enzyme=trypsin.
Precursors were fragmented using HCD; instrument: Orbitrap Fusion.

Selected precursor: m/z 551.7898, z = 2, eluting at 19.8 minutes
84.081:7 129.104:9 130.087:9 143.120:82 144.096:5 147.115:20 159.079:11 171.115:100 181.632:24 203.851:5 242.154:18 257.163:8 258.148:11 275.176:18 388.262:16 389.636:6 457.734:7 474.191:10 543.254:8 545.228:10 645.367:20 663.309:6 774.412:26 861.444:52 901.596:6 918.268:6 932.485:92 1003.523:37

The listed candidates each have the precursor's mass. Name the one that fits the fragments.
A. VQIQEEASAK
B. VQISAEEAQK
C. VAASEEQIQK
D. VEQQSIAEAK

Choice C, VAASEEQIQK. Count the b and y ions that match: 2 for A, 3 for B, 10 for C and 2 for D.

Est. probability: 99%
Fragment annotation: 147.115 (y1), 275.176 (y2), 388.262 (y3), 645.367 (y5), 774.412 (y6), 861.444 (y7), 932.485 (y8), 1003.523 (y9), 171.115 (b2), 242.154 (b3), 129.104 (y1-H2O), 130.087 (y1-NH3), 257.163 (y2-H2O), 258.148 (y2-NH3), 143.120 (a2), 159.079 (int AS), 474.191 (int SEEQ), 84.081 (Imm-K-NH3)